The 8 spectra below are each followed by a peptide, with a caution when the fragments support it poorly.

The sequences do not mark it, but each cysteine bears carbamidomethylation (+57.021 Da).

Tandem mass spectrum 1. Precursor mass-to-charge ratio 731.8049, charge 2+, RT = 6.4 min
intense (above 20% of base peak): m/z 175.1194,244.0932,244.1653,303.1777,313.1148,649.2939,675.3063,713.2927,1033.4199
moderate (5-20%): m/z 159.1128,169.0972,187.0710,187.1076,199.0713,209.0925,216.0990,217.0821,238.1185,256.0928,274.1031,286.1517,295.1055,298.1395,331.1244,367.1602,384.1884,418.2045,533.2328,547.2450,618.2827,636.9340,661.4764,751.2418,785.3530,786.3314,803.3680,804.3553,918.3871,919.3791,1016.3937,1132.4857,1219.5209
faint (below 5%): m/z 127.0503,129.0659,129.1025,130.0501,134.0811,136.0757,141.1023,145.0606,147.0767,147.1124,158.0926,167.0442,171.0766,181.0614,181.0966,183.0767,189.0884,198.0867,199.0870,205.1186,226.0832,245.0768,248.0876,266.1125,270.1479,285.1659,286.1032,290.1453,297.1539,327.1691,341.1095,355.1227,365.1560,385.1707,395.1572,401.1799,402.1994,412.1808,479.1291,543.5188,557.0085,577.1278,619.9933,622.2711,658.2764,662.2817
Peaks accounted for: 175.12 y1 | 303.18 y2 | 418.20 y3 | 547.25 y4 | 618.28 y5 | 675.31 y6 | 803.37 y7 | 918.39 y8 | 1033.42 y9 | 1132.49 y10 | 1219.52 y11 | 244.09 b3 | 331.12 b4 | 158.09 y1-NH3 | 285.17 y2-H2O | 286.15 y2-NH3 | 401.18 y3-NH3 | 658.28 y6-NH3 | 785.35 y7-H2O | 786.33 y7-NH3 | 1016.39 y9-NH3 | 226.08 b3-H2O | 313.11 b4-H2O | 412.18 b5-H2O | 216.10 a3 | 129.07 int(GA) | 159.11 int(SV-CO) | 169.10 int(SV-H2O) | 187.07 int(GE) | 187.11 int(SV) | 189.09 int(ES-CO) | 199.07 int(ES-H2O) | 217.08 int(ES) | 245.08 int(ED) | 256.09 int(GES-H2O) | 274.10 int(GES)
Assignment: GGESVN[Deamidated]DQGAEDQR
Confidence in the match: good
Not ruled out: GGESVNDQ[Deamidated]GAEDQR (speculative)

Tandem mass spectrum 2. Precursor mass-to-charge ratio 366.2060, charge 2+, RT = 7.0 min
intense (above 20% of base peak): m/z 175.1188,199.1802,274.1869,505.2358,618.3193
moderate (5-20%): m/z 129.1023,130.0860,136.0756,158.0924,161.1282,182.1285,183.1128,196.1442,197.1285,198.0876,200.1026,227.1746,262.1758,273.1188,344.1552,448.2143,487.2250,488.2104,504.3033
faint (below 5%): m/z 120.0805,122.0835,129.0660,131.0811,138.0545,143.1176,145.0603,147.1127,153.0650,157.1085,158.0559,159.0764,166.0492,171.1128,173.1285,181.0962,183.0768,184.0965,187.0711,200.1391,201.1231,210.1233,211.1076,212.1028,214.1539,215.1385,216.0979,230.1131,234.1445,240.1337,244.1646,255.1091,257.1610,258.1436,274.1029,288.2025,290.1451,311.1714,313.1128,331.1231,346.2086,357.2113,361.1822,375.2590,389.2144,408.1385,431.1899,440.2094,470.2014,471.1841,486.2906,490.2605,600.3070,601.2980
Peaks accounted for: 175.12 y1 | 290.15 y2 | 361.18 y3 | 448.21 y4 | 505.24 y5 | 618.32 y6 | 227.17 b2 | 157.11 y1-H2O | 158.09 y1-NH3 | 273.12 y2-NH3 | 344.16 y3-NH3 | 431.19 y4-NH3 | 216.10 y4-NH3 2+ | 487.23 y5-H2O | 488.21 y5-NH3 | 600.31 y6-H2O | 601.30 y6-NH3 | 199.18 a2 | 131.08 int(SA-CO) | 143.12 int(LG-CO) | 145.06 int(GS) | 159.08 int(SA) | 171.11 int(LG) | 187.07 int(AD) | 240.13 int(LGS-H2O) | 258.14 int(LGS) | 274.10 int(SAD) | 331.12 int(GSAD)
Assignment: ILGSADR
Confidence in the match: firm

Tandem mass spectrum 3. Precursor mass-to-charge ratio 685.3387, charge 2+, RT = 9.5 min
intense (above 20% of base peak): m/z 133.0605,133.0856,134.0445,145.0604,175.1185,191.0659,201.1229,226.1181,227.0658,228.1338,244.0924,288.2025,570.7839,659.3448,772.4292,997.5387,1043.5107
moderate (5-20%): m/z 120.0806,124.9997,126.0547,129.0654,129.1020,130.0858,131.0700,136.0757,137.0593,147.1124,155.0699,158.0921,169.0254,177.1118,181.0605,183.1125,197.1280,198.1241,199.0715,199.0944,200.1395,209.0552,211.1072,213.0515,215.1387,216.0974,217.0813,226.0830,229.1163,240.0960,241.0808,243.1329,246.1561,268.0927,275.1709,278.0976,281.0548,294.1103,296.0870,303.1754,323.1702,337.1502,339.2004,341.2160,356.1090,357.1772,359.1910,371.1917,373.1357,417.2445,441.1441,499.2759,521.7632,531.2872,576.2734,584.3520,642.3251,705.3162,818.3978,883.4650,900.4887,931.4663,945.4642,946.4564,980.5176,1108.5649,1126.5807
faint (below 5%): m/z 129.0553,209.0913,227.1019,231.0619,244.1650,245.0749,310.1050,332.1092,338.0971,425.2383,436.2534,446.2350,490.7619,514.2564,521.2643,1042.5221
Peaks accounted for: 175.12 y1 | 288.20 y2 | 417.24 y3 | 531.29 y4 | 659.34 y5 | 772.43 y6 | 900.49 y7 | 997.54 y8 | 499.28 y8 2+ | 1126.58 y9 | 244.09 b2 | 373.14 b3 | 158.09 y1-NH3 | 514.26 y4-NH3 | 642.33 y5-NH3 | 883.47 y7-NH3 | 980.52 y8-NH3 | 490.76 y8-NH3 2+ | 1108.56 y9-H2O | 226.08 b2-H2O | 227.07 b2-NH3 | 356.11 b3-NH3 | 216.10 a2 | 339.20 int(PQL) | 357.18 int(NEI)
Assignment: DQEPQLQNEIR
Confidence in the match: firm

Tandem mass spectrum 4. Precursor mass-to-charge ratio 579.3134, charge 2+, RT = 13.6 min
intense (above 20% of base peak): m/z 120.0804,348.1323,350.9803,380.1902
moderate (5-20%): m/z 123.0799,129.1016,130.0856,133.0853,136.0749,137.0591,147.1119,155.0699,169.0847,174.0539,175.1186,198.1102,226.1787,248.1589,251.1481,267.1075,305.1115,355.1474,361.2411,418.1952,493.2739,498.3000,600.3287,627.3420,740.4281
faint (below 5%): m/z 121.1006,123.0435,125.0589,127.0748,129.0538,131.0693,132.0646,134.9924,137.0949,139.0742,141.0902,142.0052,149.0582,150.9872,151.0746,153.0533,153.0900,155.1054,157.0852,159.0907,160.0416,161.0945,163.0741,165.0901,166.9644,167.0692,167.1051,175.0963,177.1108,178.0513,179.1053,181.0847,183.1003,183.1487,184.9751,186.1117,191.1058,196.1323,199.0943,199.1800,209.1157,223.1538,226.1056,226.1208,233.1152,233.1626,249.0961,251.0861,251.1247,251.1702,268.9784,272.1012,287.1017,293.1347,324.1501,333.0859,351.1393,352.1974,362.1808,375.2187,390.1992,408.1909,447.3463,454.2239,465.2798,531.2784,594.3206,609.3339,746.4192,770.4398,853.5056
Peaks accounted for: 147.11 y1 | 248.16 y2 | 361.24 y3 | 498.30 y4 | 627.34 y5 | 740.43 y6 | 853.51 y7 | 305.11 b2 | 418.20 b3 | 531.28 b4 | 129.10 y1-H2O | 130.09 y1-NH3 | 609.33 y5-H2O | 287.10 b2-H2O | 390.20 a3 | 352.20 int(HLT) | 362.18 int(LEH-H2O) | 380.19 int(LEH) | 493.27 int(ILEH) | 120.08 imm. F
Assignment: [Formyl]-EFILEHLTK
Confidence in the match: fair

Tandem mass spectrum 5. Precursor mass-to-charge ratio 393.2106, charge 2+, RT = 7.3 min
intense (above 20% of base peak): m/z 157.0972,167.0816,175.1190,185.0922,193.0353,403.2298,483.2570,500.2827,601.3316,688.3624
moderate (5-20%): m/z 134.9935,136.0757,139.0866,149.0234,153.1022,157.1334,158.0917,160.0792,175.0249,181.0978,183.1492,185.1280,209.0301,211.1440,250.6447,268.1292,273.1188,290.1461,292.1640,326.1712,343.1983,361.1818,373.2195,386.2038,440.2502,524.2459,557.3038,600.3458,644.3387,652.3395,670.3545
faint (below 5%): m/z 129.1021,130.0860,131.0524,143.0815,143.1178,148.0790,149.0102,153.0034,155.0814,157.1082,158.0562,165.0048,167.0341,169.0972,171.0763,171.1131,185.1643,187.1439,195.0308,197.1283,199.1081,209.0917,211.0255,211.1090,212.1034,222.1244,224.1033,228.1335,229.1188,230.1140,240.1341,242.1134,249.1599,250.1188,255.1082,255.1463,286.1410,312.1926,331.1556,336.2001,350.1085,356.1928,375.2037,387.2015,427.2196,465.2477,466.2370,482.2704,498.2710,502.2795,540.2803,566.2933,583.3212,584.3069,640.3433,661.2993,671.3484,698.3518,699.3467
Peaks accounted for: 175.12 y1 | 290.15 y2 | 403.23 y3 | 500.28 y4 | 250.64 y4 2+ | 601.33 y5 | 688.36 y6 | 185.09 b2 | 286.14 b3 | 157.11 y1-H2O | 158.09 y1-NH3 | 273.12 y2-NH3 | 386.20 y3-NH3 | 482.27 y4-H2O | 483.26 y4-NH3 | 583.32 y5-H2O | 584.31 y5-NH3 | 292.16 y5-H2O 2+ | 670.35 y6-H2O | 167.08 b2-H2O | 268.13 b3-H2O | 157.10 a2 | 171.11 int(TP-CO) | 181.10 int(TP-H2O) | 183.15 int(PL-CO) | 199.11 int(TP) | 211.14 int(PL) | 229.12 int(LD) | 312.19 int(TPL) | 326.17 int(PLD) | 427.22 int(TPLD)
Assignment: PSTPLDR
Confidence in the match: firm

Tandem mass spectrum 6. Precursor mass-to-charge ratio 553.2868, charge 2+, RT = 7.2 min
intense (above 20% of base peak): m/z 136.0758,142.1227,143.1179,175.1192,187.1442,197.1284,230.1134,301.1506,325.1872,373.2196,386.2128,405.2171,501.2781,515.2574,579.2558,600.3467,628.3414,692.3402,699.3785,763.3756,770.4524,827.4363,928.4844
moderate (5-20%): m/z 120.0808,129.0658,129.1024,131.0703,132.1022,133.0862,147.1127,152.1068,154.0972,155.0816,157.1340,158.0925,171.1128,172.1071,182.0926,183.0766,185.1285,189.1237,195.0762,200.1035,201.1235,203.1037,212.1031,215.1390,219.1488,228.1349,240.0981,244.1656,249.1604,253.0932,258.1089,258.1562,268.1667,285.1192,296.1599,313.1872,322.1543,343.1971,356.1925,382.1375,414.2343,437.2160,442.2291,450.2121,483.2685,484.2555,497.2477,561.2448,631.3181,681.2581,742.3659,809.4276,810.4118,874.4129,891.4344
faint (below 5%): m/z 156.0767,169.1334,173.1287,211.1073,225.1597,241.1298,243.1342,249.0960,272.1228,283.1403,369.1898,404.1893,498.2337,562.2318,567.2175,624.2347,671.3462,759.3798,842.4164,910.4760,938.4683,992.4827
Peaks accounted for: 175.12 y1 | 322.15 y2 | 450.21 y3 | 579.26 y4 | 692.34 y5 | 763.38 y6 | 891.43 y7 | 992.48 y8 | 215.14 b2 | 343.20 b3 | 414.23 b4 | 158.09 y1-NH3 | 258.16 y2-CH4SO | 386.21 y3-CH4SO | 515.26 y4-CH4SO | 561.24 y4-H2O | 562.23 y4-NH3 | 628.34 y5-CH4SO | 699.38 y6-CH4SO | 827.44 y7-CH4SO | 874.41 y7-NH3 | 437.22 y7-H2O 2+ | 928.48 y8-CH4SO | 197.13 b2-H2O | 325.19 b3-H2O | 187.14 a2 | 283.14 int(TQA-H2O) | 301.15 int(TQA) | 313.19 int(QAI) | 442.23 int(QAIE)
Assignment: ITQAIEQM[Oxidation]R
Confidence in the match: firm

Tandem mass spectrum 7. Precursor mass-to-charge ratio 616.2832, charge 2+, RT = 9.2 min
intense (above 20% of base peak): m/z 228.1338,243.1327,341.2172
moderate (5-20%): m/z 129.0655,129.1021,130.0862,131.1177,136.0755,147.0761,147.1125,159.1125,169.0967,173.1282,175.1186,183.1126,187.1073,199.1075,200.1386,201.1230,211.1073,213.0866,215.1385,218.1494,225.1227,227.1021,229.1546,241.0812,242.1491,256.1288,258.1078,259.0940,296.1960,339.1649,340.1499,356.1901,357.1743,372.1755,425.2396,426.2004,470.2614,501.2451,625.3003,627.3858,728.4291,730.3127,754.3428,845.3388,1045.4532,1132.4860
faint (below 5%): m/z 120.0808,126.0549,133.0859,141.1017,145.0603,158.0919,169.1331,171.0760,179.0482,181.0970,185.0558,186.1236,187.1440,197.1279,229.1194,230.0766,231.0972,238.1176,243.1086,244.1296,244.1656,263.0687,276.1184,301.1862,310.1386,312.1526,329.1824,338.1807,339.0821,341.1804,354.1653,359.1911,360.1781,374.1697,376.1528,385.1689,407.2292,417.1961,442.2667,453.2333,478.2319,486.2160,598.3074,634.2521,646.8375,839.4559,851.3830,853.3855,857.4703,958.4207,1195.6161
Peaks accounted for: 175.12 y1 | 338.18 y2 | 501.25 y3 | 730.31 y5 | 845.34 y6 | 958.42 y7 | 1045.45 y8 | 1132.49 y9 | 187.11 b2 | 158.09 y1-NH3 | 169.10 b2-H2O | 256.13 b3-H2O | 159.11 a2 | 136.08 imm. Y
Assignment: VSSLDNDYYR
Confidence in the match: firm

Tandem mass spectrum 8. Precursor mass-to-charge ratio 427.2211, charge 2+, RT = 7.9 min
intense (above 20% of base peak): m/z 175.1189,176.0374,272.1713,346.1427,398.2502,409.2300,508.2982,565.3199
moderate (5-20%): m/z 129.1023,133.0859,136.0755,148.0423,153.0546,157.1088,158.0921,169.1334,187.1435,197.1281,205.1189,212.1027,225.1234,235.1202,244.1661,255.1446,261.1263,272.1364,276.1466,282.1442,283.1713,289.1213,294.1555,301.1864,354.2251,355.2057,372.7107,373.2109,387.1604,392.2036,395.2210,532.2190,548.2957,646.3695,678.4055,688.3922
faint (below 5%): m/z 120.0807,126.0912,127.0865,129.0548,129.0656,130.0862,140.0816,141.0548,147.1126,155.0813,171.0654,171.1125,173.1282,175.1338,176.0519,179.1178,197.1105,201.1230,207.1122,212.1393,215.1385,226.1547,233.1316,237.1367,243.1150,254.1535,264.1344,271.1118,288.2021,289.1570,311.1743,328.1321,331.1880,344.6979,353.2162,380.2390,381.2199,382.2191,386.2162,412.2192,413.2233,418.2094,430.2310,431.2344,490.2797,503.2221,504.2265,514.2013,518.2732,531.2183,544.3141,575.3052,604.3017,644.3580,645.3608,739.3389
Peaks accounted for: 175.12 y1 | 272.17 y2 | 409.23 y3 | 508.30 y4 | 565.32 y5 | 678.41 y6 | 176.04 b1 | 289.12 b2 | 346.14 b3 | 157.11 y1-H2O | 158.09 y1-NH3 | 255.14 y2-NH3 | 392.20 y3-NH3 | 548.30 y5-NH3 | 225.12 b2-CH4SO | 271.11 b2-H2O | 282.14 b3-CH4SO | 328.13 b3-H2O | 518.27 b5-CH4SO | 148.04 a1 | 261.13 a2 | 395.22 parent-CH4SO 2+ | 171.11 int(IG) | 235.12 int(HP) | 237.14 int(VH) | 294.16 int(GVH)
Assignment: [Formyl]-M[Oxidation]IGVHPR
Confidence in the match: good

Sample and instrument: Proteolysis: trypsin. Mass spectrometer Q Exactive HF, fragmentation HCD.